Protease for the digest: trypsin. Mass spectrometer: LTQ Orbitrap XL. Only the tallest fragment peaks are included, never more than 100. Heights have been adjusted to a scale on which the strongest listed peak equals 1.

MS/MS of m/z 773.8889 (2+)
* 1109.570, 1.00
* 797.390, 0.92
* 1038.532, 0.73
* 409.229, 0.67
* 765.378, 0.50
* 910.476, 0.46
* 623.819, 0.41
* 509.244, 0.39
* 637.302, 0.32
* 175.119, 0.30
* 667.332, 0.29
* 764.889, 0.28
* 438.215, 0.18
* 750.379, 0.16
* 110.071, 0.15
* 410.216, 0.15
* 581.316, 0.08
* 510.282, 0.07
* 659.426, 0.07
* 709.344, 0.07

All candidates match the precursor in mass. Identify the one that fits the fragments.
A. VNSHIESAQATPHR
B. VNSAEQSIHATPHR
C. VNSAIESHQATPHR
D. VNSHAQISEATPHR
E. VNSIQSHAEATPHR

The answer is D.

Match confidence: 99%
Interpreted peaks: 110.071 is imm H, 175.119 is y1, 409.229 is y3, 410.216 is b8-H2O²⁺, 438.215 is b4, 509.244 is b5, 510.282 is y4, 581.316 is y5, 623.819 is y11²⁺, 637.302 is b6, 667.332 is y12²⁺, 750.379 is b7, 764.889 is p-H2O²⁺, 765.378 is p-NH3²⁺, 797.390 is y7, 910.476 is y8, 1038.532 is y9, 1109.570 is y10